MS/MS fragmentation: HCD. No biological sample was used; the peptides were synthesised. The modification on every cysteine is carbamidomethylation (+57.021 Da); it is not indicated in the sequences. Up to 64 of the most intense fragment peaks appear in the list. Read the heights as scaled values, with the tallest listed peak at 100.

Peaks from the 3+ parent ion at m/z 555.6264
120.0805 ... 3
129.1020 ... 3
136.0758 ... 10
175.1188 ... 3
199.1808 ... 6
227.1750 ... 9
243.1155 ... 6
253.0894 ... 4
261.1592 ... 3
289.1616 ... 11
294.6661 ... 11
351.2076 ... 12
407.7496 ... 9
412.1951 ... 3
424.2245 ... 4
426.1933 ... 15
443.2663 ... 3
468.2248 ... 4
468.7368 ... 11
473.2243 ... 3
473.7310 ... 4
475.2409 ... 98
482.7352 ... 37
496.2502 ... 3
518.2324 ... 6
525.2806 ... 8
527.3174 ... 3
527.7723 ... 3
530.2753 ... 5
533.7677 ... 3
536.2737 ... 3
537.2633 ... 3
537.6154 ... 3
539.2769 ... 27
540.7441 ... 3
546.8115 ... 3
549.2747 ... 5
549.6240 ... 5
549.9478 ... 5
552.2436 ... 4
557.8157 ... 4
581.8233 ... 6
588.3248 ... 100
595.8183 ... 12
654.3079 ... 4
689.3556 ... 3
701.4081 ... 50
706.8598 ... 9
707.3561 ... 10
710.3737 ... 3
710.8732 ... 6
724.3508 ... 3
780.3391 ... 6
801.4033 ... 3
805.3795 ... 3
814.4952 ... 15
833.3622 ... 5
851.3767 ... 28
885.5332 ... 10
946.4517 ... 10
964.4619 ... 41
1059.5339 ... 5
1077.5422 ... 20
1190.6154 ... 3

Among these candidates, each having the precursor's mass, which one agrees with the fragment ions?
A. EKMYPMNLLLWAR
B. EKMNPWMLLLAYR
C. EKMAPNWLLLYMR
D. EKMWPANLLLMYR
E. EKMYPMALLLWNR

Choice E (EKMYPMALLLWNR). How many b and y ions does each candidate match? 6 for A, 2 for B, 1 for C, 1 for D and 20 for E.

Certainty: 99%
Ion assignments: 136.0758 Imm-Y; 175.1188 y1; 199.1808 int LL-CO; 227.1750 int LL; 289.1616 y2; 294.6661 y4++; 351.2076 y5++; 407.7496 y6++; 426.1933 b7++; 443.2663 y7++; 473.7310 b8-H2O++; 475.2409 y3; 482.7352 b8++; 530.2753 b9-H2O++; 539.2769 b9++; 549.6240 prec-H2O+++; 549.9478 prec-NH3+++; 552.2436 b4; 588.3248 y4; 595.8183 b10++; 701.4081 y5; 780.3391 b6; 814.4952 y6; 833.3622 b7-H2O; 851.3767 b7; 885.5332 y7; 946.4517 b8-H2O; 964.4619 b8; 1059.5339 b9-H2O; 1077.5422 b9